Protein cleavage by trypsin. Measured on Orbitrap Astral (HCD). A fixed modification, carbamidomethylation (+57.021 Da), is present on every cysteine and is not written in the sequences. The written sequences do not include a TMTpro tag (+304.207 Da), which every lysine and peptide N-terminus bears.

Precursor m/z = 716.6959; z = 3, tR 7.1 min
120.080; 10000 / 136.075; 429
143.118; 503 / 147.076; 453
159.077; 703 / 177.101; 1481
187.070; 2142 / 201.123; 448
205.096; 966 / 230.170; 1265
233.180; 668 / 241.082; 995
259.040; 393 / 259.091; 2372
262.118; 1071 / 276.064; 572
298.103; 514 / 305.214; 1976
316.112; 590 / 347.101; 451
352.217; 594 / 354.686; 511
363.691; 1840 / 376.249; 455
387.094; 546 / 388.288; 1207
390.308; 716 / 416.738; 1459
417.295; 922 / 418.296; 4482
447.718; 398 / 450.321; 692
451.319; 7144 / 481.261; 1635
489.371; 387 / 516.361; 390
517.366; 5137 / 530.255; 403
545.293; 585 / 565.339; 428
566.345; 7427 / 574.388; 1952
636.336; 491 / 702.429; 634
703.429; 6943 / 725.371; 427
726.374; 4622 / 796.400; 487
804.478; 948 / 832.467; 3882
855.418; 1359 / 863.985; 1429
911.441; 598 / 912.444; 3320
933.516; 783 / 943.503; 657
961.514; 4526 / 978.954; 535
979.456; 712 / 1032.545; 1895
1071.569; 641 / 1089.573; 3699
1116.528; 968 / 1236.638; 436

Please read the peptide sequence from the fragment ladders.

Precursor m/z = 716.6959, charge = 3+, neutral mass = 2147.066 Da.

y series | from C-terminus | start H2O + H+ (19.018):
y1 451.319: +432.301 = K(+304.21)
y2 566.345: +115.026 = D
y3 726.374: +160.029 = C(+57.02)
y4 855.418: +129.044 = E
y5 912.444: +57.026 = G
y7 1116.528: +204.084 = maybe F + G; order not shown
From the last y ion up to MH+: 1031.55 = residues not identified by this step

For the b series, read from the N-terminus and start from a proton (1.007):
b1 418.296: +417.289 = L/I with the terminal +304.21
b2 517.366: +99.070 = V
b3 574.388: +57.022 = G
b4 703.429: +129.041 = E
b5 832.467: +129.038 = E
b6 961.514: +129.047 = E
b7 1032.545: +71.031 = A
b8 1089.573: +57.028 = G
b9 1236.638: +147.065 = F

The matched sequence, LVGEEEAGFGECDK, has a theoretical mass of 2147.070 Da. Note that the steps do not separate L from I.

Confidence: 0.99
Ion assignments: imm F = 120.080 | y2 = 566.345 | y1 = 451.319 | b4 = 703.429 | b2 = 517.366 | y3 = 726.374 | b6 = 961.514 | b1 = 418.296 | b5 = 832.467 | b8 = 1089.573 | y5 = 912.444 | int. EE = 259.091 | int. GE = 187.070 | tag ion = 305.214 | b3 = 574.388 | b7 = 1032.545 | y3++ = 363.691 | int. GF-CO = 177.101 | y4 = 855.418 | int. GFG = 262.118 | int. EE-H2O = 241.082 | y7 = 1116.528 | int. GF = 205.096 | a5 = 804.478 | a6 = 933.516 | int. GE-CO = 159.077 | b6-H2O = 943.503 | b8-H2O = 1071.569 | int. GEE = 316.112 | int. CD = 276.064 | int. GEE-H2O = 298.103 | y3-H2O++ = 354.686 | int. GEC = 347.101 | b9 = 1236.638 | y6++ = 530.255 | y5-H2O++ = 447.718 | a2 = 489.371